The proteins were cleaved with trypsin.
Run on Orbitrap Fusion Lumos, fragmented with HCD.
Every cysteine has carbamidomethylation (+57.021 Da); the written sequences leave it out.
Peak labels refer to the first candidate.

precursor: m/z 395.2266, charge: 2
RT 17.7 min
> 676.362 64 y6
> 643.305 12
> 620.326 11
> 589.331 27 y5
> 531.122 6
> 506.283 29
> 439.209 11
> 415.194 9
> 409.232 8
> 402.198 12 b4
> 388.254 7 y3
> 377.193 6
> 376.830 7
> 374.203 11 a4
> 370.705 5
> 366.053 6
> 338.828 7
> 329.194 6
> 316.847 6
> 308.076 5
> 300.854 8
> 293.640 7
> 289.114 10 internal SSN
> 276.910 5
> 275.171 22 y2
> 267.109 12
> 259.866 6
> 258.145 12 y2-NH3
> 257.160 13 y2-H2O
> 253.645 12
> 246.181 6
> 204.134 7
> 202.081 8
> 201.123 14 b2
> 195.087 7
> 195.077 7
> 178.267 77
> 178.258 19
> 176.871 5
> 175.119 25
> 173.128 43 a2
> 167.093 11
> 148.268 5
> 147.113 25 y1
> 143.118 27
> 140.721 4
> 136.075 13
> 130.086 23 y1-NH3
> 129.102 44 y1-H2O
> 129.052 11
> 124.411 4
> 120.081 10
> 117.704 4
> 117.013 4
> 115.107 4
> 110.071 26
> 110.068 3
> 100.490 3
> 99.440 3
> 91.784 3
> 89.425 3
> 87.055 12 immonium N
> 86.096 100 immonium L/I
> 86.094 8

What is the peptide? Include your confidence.
ISSNIQK 95%

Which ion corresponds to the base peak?
The signal at m/z 86.096 corresponds to immonium L/I, namely the immonium ion of leucine or isoleucine.

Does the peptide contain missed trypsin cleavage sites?
There are none.